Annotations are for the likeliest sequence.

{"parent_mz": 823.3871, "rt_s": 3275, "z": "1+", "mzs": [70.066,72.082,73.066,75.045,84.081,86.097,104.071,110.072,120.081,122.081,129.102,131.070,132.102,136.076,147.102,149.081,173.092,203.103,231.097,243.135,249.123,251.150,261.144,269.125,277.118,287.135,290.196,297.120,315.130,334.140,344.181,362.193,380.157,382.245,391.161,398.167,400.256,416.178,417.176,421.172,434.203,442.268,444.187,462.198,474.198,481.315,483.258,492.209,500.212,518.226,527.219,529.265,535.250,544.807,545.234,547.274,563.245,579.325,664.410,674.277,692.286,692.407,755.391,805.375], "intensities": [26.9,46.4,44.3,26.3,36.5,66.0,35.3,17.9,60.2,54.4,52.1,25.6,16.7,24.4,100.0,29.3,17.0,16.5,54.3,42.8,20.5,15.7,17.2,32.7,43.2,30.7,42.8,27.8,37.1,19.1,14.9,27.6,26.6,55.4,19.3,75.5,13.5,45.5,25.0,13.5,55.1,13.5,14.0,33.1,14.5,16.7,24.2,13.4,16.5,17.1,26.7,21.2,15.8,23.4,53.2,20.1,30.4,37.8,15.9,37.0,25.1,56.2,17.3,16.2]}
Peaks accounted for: 132.102 is y1; 261.144 is y2; 362.193 is y3; 547.274 is y6; 277.118 is b2; 334.140 is b3; 391.161 is b4; 462.198 is b5; 563.245 is b6; 692.286 is b7; 243.135 is y2-H2O; 344.181 is y3-H2O; 529.265 is y6-H2O; 444.187 is b5-H2O; 545.234 is b6-H2O; 674.277 is b7-H2O; 249.123 is a2; 434.203 is a5; 535.250 is a6; 805.375 is prec-H2O; 287.135 is GGAT internal; 315.130 is EGGA internal; 86.097 is imm(L/I); 120.081 is imm(F)
Shortlist: {"FEGGATEL": 0.99}
PTMs: none; Error: +4.7 ppm; Share of listed intensity explained: 37%; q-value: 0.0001; Species: Homo sapiens; Neutral mass: 822.380 Da

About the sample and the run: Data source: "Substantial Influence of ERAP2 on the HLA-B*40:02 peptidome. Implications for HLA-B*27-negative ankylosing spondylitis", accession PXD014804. The sample was sourced from Homo sapiens. Sample conditions: strain: HMy2.C1R transfected with HLA-B*40:02; material: B lymphoblastoid cells; extract: HLA class I-bound peptides (W6/32 immunoaffinity, acid elution). Data were acquired on peptides that had not been treated with a protease. Peptides were fragmented with HCD and the spectra were recorded on Q Exactive.